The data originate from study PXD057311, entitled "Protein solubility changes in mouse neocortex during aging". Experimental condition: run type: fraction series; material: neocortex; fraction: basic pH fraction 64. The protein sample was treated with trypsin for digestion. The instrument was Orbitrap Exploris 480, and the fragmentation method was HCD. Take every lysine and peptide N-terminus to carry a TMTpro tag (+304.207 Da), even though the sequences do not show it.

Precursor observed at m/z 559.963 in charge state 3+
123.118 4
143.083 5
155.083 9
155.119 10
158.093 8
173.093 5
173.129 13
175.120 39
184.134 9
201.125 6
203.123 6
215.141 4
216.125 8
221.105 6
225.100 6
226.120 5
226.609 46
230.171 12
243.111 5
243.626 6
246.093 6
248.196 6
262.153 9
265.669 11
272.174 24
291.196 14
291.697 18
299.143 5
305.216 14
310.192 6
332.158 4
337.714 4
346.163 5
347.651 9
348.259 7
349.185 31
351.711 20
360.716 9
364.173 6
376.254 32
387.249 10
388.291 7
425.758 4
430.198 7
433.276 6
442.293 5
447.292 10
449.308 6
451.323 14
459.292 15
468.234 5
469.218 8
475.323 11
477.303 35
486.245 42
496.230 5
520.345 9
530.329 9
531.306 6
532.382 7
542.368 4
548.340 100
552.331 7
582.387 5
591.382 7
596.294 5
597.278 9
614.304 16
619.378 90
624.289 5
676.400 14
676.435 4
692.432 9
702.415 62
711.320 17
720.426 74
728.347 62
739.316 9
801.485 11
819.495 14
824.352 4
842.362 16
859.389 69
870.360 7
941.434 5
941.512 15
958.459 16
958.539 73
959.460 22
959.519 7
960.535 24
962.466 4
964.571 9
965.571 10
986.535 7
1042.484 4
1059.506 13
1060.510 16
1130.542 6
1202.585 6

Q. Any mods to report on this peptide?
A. None.

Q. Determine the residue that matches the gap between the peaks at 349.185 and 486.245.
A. The observed gap, 137.060, agrees with the residue mass of histidine (H), 137.059.

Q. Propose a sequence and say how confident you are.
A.
1) ATAATVMNQHSSR - firm, 99%

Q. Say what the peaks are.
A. 143.083 internal AA | 155.083 internal TA-18 | 158.093 y1-17 | 173.093 internal TA | 173.129 internal TV-28 | 175.120 y1 | 201.125 internal TV | 225.100 internal HS | 243.111 internal NQ | 243.626 y4^2+ | 246.093 internal MN | 262.153 y2 | 299.143 y5-17^2+ | 305.216 intact tag | 332.158 y3-17 | 348.259 a1 | 349.185 y3 | 376.254 b1 | 430.198 y7^2+ | 449.308 a2 | 459.292 b2-18 | 468.234 y4-18 | 469.218 y4-17 | 477.303 b2 | 486.245 y4 | 520.345 a3 | 530.329 b3-18 | 548.340 b3 | 591.382 a4 | 596.294 y5-18 | 597.278 y5-17 | 614.304 y5 | 619.378 b4 | 692.432 a5 | 702.415 b5-18 | 711.320 y6-17 | 720.426 b5 | 728.347 y6 | 801.485 b6-18 | 819.495 b6 | 842.362 y7-17 | 859.389 y7 | 941.434 y8-17 | 958.459 y8 | 1042.484 y9-17 | 1059.506 y9 | 1060.510 y9 isotope | 1130.542 y10